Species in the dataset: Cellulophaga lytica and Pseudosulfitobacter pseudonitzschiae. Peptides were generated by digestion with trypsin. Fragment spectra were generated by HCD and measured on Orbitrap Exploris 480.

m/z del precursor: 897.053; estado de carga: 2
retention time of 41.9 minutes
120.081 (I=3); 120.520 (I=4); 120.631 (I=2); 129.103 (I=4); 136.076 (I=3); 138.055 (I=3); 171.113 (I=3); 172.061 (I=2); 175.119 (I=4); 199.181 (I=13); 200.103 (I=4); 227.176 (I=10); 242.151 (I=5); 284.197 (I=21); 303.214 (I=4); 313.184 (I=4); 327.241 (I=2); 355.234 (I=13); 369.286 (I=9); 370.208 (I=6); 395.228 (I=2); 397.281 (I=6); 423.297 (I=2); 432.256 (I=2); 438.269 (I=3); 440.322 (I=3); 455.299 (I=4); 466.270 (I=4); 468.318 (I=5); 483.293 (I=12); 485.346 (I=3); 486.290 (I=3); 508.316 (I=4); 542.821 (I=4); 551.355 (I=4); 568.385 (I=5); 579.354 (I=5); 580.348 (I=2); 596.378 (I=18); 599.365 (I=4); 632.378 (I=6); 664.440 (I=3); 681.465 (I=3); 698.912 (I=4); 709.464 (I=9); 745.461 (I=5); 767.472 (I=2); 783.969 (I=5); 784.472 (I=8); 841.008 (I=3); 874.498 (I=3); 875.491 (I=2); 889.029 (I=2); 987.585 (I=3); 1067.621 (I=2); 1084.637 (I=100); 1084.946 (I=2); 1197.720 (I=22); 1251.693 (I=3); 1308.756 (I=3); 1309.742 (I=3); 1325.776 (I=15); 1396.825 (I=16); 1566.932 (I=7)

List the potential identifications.
1) IIGLAQLPLEISLEKR (99%)

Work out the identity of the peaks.
175.119  y1
303.214  y2
432.256  y3
632.378  y5
745.461  y6
874.498  y7
987.585  y8
1084.637  y9
542.821  y9^2
1197.720  y10
599.365  y10^2
1325.776  y11
1396.825  y12
698.912  y12^2
1566.932  y14
783.969  y14^2
227.176  b2
284.197  b3
397.281  b4
468.318  b5
596.378  b6
709.464  b7
1067.621  y9-NH3
1308.756  y11-NH3
579.354  b6-NH3
199.181  a2
369.286  a4
440.322  a5
568.385  a6
681.465  a7
171.113  int IG
200.103  int AQ
242.151  int QL
355.234  int IGLA
370.208  int GLAQ
784.472  y14^2 isotope

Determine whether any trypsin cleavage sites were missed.
Number missed: 1, directly after K15.

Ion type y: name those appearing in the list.
y1, y2, y3, y5, y6, y7, y8, y9, y10, y11, y12 and y14.

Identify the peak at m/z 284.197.
mz=284.197; ion=b3; description=the first 3 residues (IIG), charge 1+